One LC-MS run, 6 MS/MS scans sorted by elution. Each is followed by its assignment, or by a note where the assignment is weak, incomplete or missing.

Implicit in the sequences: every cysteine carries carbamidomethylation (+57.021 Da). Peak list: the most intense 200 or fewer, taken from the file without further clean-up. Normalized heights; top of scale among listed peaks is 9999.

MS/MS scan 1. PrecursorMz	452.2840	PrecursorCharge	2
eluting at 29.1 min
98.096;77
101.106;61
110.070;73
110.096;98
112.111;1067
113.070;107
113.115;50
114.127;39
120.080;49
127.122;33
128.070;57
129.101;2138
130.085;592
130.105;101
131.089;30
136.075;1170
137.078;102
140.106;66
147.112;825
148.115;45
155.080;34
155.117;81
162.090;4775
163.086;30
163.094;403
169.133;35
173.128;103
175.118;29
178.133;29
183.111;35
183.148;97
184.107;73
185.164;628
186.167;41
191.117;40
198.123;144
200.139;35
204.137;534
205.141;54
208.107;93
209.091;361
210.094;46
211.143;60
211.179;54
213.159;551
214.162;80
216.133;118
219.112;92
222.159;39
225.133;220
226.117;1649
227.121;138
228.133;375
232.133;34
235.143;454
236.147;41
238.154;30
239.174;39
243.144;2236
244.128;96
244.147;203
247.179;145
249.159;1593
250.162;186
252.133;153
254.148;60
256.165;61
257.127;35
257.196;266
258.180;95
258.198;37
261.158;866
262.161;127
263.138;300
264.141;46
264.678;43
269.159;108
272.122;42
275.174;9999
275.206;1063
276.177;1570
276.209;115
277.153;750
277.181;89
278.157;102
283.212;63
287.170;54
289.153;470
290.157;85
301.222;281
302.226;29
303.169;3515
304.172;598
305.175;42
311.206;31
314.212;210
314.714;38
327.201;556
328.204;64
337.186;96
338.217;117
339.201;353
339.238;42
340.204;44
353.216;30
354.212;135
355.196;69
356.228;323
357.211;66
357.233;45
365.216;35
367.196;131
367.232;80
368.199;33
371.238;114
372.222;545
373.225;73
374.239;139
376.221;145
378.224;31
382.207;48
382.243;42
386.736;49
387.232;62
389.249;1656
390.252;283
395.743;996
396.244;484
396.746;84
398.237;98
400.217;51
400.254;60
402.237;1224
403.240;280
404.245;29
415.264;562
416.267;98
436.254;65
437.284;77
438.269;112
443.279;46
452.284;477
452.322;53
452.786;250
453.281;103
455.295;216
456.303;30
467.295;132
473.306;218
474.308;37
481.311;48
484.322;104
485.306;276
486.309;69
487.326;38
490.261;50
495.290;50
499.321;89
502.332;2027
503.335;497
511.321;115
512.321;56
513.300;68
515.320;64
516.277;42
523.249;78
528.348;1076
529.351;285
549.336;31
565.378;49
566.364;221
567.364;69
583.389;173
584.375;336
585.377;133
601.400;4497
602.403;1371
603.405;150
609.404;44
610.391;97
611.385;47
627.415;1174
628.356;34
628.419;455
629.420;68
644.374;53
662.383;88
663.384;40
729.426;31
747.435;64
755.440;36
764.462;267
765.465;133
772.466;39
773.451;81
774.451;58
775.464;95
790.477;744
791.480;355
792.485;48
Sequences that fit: unidentified
Measured neutral mass: 902.553 Da

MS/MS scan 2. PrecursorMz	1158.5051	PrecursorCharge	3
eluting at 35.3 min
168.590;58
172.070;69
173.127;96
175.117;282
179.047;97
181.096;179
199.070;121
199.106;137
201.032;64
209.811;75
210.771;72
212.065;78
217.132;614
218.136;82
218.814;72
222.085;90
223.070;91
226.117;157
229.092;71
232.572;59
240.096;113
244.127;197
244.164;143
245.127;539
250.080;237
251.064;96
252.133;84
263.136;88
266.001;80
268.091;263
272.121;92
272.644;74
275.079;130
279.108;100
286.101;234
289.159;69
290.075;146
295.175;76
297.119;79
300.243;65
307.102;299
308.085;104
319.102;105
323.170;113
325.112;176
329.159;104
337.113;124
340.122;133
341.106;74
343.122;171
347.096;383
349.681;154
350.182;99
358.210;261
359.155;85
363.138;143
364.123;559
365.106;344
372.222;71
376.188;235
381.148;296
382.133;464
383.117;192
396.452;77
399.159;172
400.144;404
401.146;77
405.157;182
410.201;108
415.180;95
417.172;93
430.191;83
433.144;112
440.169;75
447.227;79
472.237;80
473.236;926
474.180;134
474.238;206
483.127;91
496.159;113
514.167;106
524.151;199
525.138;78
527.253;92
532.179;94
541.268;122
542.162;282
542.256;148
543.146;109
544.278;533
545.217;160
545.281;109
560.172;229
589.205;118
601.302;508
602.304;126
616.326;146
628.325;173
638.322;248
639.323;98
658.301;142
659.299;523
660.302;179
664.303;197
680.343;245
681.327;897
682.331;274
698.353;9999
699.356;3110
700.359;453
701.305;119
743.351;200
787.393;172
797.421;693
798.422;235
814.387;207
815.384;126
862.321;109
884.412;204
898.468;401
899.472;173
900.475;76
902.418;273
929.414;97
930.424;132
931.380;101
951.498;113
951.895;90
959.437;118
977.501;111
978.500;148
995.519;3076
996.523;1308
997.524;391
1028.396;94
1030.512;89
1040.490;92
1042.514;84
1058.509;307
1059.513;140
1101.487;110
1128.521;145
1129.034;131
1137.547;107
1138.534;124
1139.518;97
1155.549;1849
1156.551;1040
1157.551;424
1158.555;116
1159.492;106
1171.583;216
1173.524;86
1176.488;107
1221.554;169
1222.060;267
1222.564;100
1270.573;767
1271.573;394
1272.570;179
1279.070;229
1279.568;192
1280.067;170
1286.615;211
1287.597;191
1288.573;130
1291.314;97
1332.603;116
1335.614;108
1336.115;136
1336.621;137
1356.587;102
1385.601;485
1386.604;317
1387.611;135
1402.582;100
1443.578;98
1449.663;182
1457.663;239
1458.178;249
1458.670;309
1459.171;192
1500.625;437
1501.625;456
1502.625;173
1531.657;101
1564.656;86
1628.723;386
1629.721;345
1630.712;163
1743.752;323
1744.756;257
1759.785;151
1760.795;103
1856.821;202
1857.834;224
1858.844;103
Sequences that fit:
  (+42.01)-ENGGCPFLDADKDGVLDKDDDCPTVPGPASNR (0.75)
Measured neutral mass: 3472.493 Da
Peak annotations:
- 175.117: y(1)
- 289.159: y(2)
- 376.188: y(3)
- 447.227: y(4)
- 544.278: y(5)
- 272.644: y(5)++
- 601.302: y(6)
- 698.353: y(7)
- 349.681: y(7)++
- 797.421: y(8)
- 898.468: y(9)
- 995.519: y(10)
- 1155.549: y(11)
- 1270.573: y(12)
- 1385.601: y(13)
- 1500.625: y(14)
- 1628.723: y(15)
- 1743.752: y(16)
- 1856.821: y(17)
- 1128.521: y(21)++
- 1221.554: y(23)++
- 1279.070: y(24)++
- 1335.614: y(25)++
- 1457.663: y(27)++
- 1101.487: y(31)+++
- 286.101: b(2)
- 343.122: b(3)
- 400.144: b(4)
- 560.172: b(5)
- 527.253: y(5)-NH3
- 680.343: y(7)-H2O
- 681.327: y(7)-NH3
- 977.501: y(10)-H2O
- 978.500: y(10)-NH3
- 1137.547: y(11)-H2O
- 268.091: b(2)-H2O
- 325.112: b(3)-H2O
- 382.133: b(4)-H2O
- 383.117: b(4)-NH3
- 542.162: b(5)-H2O
- 543.146: b(5)-NH3
- 1443.578: b(13)-H2O
- 532.179: a(5)
- 172.070: NG internal
- 181.096: PT-H2O internal
- 199.106: PT internal
- 217.132: PF-CO internal
- 226.117: GPA internal
- 229.092: NGG internal
- 244.127: DK internal
- 245.127: PF internal
- 252.133: PGP internal
- 272.121: DGV internal
- 275.079: GGC internal
- 323.170: PGPA internal
- 358.210: PFL internal
- 359.155: DKD internal
- 405.157: CPF internal
- 410.201: PGPAS internal
- 415.180: LDAD internal
- 430.191: DADK internal
- 472.237: LDKD internal
- 473.236: PFLD internal
- 474.180: DKDD internal
- 659.299: PFLDAD internal
- 218.136: PF-CO internal isotope
- 350.182: y(7)++ isotope
- 401.146: b(4) isotope
- 474.238: PFLD internal isotope
- 545.281: y(5) isotope
- 602.304: y(6) isotope
- 660.302: PFLDAD internal isotope
- 682.331: y(7)-NH3 isotope
- 699.356: y(7) isotope
- 700.359: y(7) 2nd isotope
- 798.422: y(8) isotope
- 899.472: y(9) isotope
- 900.475: y(9) 2nd isotope
- 996.523: y(10) isotope
- 997.524: y(10) 2nd isotope
- 1156.551: y(11) isotope
- 1157.551: y(11) 2nd isotope
- 1158.555: y(11) 3rd isotope
- 1222.060: y(23)++ isotope
- 1222.564: y(23)++ 2nd isotope
- 1271.573: y(12) isotope
- 1272.570: y(12) 2nd isotope
- 1279.568: y(24)++ isotope
- 1280.067: y(24)++ 2nd isotope
- 1336.115: y(25)++ isotope
- 1336.621: y(25)++ 2nd isotope
- 1386.604: y(13) isotope
- 1387.611: y(13) 2nd isotope
- 1501.625: y(14) isotope
- 1502.625: y(14) 2nd isotope
- 1629.721: y(15) isotope
- 1630.712: y(15) 2nd isotope
- 1744.756: y(16) isotope
- 1857.834: y(17) isotope
- 1858.844: y(17) 2nd isotope

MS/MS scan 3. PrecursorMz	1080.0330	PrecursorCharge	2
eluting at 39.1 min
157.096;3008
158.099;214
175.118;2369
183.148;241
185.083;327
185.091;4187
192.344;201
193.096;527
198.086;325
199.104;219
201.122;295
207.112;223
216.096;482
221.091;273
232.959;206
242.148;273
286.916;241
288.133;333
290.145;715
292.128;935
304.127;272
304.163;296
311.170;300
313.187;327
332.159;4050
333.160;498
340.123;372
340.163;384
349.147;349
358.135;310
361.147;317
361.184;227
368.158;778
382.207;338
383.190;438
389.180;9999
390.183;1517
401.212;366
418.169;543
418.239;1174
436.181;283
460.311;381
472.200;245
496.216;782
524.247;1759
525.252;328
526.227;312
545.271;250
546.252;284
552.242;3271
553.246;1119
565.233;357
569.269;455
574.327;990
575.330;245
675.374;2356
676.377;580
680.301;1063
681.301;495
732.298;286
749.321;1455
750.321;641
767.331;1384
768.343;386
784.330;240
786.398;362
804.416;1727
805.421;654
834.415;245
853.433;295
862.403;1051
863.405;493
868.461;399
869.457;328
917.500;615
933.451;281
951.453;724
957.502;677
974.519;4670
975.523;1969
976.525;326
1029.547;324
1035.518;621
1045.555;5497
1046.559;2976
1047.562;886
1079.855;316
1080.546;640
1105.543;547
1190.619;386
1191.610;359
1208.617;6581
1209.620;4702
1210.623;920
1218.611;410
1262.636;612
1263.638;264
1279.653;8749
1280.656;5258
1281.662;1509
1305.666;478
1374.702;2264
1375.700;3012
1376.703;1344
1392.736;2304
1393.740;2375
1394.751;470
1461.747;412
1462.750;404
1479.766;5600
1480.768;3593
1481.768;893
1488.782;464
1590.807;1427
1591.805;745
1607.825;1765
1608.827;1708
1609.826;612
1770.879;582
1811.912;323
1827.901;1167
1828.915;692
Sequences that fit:
  (+26.02)-SAFGYQSLAYAGLETGVKDR (0.90)
Calculated monoisotopic mass: 2158.0695 Da
Share of listed intensity explained: 88%
Measured neutral mass: 2158.051 Da
Peak annotations:
- 175.118: y(1)
- 290.145: y(2)
- 418.239: y(3)
- 574.327: y(5)
- 675.374: y(6)
- 804.416: y(7)
- 917.500: y(8)
- 974.519: y(9)
- 1045.555: y(10)
- 1208.617: y(11)
- 1279.653: y(12)
- 1392.736: y(13)
- 1479.766: y(14)
- 1607.825: y(15)
- 1770.879: y(16)
- 1827.901: y(17)
- 185.091: b(2)
- 332.159: b(3)
- 389.180: b(4)
- 552.242: b(5)
- 680.301: b(6)
- 767.331: b(7)
- 951.453: b(9)
- 401.212: y(3)-NH3
- 786.398: y(7)-H2O
- 957.502: y(9)-NH3
- 1190.619: y(11)-H2O
- 1262.636: y(12)-NH3
- 1375.700: y(13)-NH3
- 1461.747: y(14)-H2O
- 1590.807: y(15)-NH3
- 749.321: b(7)-H2O
- 862.403: b(8)-H2O
- 157.096: a(2)
- 304.163: a(3)
- 361.184: a(4)
- 524.247: a(5)
- 193.096: GY-CO internal
- 198.086: QS-H2O internal
- 201.122: SL internal
- 216.096: QS internal
- 221.091: GY internal
- 242.148: AGL internal
- 292.128: YQ internal
- 349.147: GYQ internal
- 368.158: FGY internal
- 436.181: GYQS internal
- 496.216: FGYQ internal
- 158.099: a(2) isotope
- 333.160: b(3) isotope
- 390.183: b(4) isotope
- 525.252: a(5) isotope
- 553.246: b(5) isotope
- 575.330: y(5) isotope
- 676.377: y(6) isotope
- 681.301: b(6) isotope
- 750.321: b(7)-H2O isotope
- 805.421: y(7) isotope
- 863.405: b(8)-H2O isotope
- 975.523: y(9) isotope
- 976.525: y(9) 2nd isotope
- 1046.559: y(10) isotope
- 1047.562: y(10) 2nd isotope
- 1209.620: y(11) isotope
- 1210.623: y(11) 2nd isotope
- 1263.638: y(12)-NH3 isotope
- 1280.656: y(12) isotope
- 1281.662: y(12) 2nd isotope
- 1376.703: y(13)-NH3 isotope
- 1393.740: y(13) isotope
- 1394.751: y(13) 2nd isotope
- 1462.750: y(14)-H2O isotope
- 1480.768: y(14) isotope
- 1481.768: y(14) 2nd isotope
- 1591.805: y(15)-NH3 isotope
- 1608.827: y(15) isotope
- 1609.826: y(15) 2nd isotope
- 1828.915: y(17) isotope

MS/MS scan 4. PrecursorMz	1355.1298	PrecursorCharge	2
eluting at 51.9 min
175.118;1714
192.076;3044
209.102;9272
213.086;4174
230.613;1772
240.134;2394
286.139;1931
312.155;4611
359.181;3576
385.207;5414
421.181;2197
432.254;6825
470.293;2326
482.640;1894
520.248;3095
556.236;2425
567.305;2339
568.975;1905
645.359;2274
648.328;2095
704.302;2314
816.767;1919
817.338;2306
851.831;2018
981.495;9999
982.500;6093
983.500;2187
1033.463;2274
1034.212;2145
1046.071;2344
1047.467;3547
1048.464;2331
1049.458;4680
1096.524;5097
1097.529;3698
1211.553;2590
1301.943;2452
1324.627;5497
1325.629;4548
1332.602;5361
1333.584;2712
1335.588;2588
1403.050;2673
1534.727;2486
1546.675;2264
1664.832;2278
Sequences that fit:
  AHPDVFN(+0.98)MMLQVLDDGYLTDSLGR as its M+1 isotope (0.85)
Calculated monoisotopic mass: 2707.2622 Da
Share of listed intensity explained: 48%
Measured neutral mass: 2708.245 Da (M+1 peak)
Peak annotations:
- 175.118: y(1)
- 432.254: y(4)
- 648.328: y(6)
- 981.495: y(9)
- 1096.524: y(10)
- 1211.553: y(11)
- 1324.627: y(12)
- 1664.832: y(15)
- 209.102: b(2)
- 421.181: b(4)
- 520.248: b(5)
- 1534.727: y(14)-NH3
- 312.155: PDV internal
- 982.500: y(9) isotope
- 983.500: y(9) 2nd isotope
- 1097.529: y(10) isotope
- 1325.629: y(12) isotope

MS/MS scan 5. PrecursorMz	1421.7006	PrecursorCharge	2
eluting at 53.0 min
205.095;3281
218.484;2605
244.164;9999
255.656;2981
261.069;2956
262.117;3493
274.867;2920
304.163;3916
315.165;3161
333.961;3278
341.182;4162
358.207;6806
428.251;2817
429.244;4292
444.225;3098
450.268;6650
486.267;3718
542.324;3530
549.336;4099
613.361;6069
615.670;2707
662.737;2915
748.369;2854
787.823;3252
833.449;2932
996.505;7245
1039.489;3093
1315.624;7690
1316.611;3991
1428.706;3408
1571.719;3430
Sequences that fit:
  FGVFNSLLSEYGVLGFDYGYALANPK as its M+1 isotope (0.85)
  FGVFN(+0.98)SLLSEYGVLGFDYGYALANPK (0.05)
Calculated monoisotopic mass: 2840.4061 Da
Share of listed intensity explained: 59%
Measured neutral mass: 2841.387 Da (M+1 peak)
Peak annotations, assuming the first:
- 244.164: y(2)
- 358.207: y(3)
- 429.244: y(4)
- 542.324: y(5)
- 613.361: y(6)
- 833.449: y(8)
- 996.505: y(9)
- 1315.624: y(12)
- 1428.706: y(13)
- 205.095: b(2)
- 304.163: b(3)
- 341.182: y(3)-NH3
- 748.369: b(7)-NH3
- 262.117: FN internal
- 315.165: NSL internal
- 428.251: NSLL internal

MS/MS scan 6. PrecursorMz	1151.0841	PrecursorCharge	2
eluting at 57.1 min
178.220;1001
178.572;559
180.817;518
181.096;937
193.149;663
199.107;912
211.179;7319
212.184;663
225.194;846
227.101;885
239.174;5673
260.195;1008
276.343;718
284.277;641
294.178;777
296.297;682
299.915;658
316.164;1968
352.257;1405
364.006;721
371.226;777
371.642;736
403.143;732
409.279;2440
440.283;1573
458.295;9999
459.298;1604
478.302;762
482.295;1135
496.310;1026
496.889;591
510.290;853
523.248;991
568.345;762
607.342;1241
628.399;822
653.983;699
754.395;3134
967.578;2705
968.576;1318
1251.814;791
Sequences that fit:
  (+26.02)-VILGSEEWCSFPELGIPTIK (0.40)
Measured neutral mass: 2300.154 Da
Peak annotations:
- 260.195: y(2)
- 458.295: y(4)
- 628.399: y(6)
- 967.578: y(9)
- 239.174: b(2)
- 352.257: b(3)
- 409.279: b(4)
- 496.310: b(5)
- 754.395: b(7)
- 440.283: y(4)-H2O
- 478.302: b(5)-H2O
- 607.342: b(6)-H2O
- 211.179: a(2)
- 181.096: PT-H2O internal
- 199.107: PT internal
- 227.101: PE internal
- 371.226: ILGS internal
- 403.143: GSEE internal
- 510.290: PELGI internal
- 212.184: a(2) isotope
- 459.298: y(4) isotope
- 968.576: y(9) isotope

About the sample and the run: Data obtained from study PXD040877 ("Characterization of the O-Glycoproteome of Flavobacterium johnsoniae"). Sample origin: Flavobacterium johnsoniae UW101. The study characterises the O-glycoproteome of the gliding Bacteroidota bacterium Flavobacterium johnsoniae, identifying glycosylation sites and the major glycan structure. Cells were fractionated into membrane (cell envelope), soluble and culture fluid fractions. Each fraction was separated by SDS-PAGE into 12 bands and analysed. Sample details: strain: UW101; material: soluble fraction; extract: SDS-PAGE gel bands, trypsin digest. enzyme=trypsin. MS instrument: Orbitrap Fusion Lumos.